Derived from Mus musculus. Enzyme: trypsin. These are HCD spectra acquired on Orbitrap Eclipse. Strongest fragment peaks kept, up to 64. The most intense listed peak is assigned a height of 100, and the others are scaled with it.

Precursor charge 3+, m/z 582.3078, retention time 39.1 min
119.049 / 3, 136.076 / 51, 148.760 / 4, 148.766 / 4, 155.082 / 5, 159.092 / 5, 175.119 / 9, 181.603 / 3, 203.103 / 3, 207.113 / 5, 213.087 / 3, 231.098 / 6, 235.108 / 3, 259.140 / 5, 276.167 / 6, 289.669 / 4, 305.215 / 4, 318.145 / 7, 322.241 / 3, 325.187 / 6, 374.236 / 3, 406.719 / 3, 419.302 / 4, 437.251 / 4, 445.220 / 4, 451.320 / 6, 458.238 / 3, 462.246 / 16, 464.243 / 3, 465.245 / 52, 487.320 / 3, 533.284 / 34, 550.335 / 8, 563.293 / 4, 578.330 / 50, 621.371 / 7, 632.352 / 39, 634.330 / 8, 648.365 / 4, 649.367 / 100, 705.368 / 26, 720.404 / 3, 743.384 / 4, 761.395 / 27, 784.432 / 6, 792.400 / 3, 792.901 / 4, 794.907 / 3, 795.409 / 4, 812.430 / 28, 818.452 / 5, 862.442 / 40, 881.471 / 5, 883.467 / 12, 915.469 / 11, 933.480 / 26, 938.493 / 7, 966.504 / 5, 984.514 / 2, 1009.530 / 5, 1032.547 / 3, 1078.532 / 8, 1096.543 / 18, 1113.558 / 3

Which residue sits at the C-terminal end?
Arginine [R].

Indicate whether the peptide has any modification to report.
Yes: a TMTpro tag on the N-terminus and carbamidomethylation on C1.

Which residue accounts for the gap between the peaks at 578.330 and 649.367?
The interval measures 71.037 and matches alanine (A), residue mass 71.037.

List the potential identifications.
[TMTpro]-C[Carbamidomethyl]LAYATEVAWTR 99%

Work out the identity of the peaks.
y1 175.119 | y2 276.167 | y3 462.246 | y4 533.284 | y5 632.352 | y6 761.395 | y7 862.442 | y8 933.480 | y9 1096.543 | b1 465.245 | b2 578.330 | b3 649.367 | b4 812.430 | b5 883.467 | b6 984.514 | b7 1113.558 | y2-NH3 259.140 | y3-NH3 445.220 | y6-H2O 743.384 | y8-H2O 915.469 | y8-H2O 2+ 458.238 | y9-H2O 1078.532 | b6-H2O 966.504 | a1 437.251 | a2 550.335 | a3 621.371 | a4 784.432 | internal-TE-CO 203.103 | internal-AY-CO 207.113 | internal-TE-H2O 213.087 | internal-TE 231.098 | internal-AY 235.108 | Y immonium 136.076 | W immonium 159.092 | whole tag 305.215

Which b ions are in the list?
b1, b2, b3, b4, b5, b6 and b7.

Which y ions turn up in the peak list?
y1, y2, y3, y4, y5, y6, y7, y8 and y9.

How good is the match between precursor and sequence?
The theoretical value, m/z 582.3052, yields a relative error of +4.4 ppm.

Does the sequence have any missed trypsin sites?
The peptide contains none.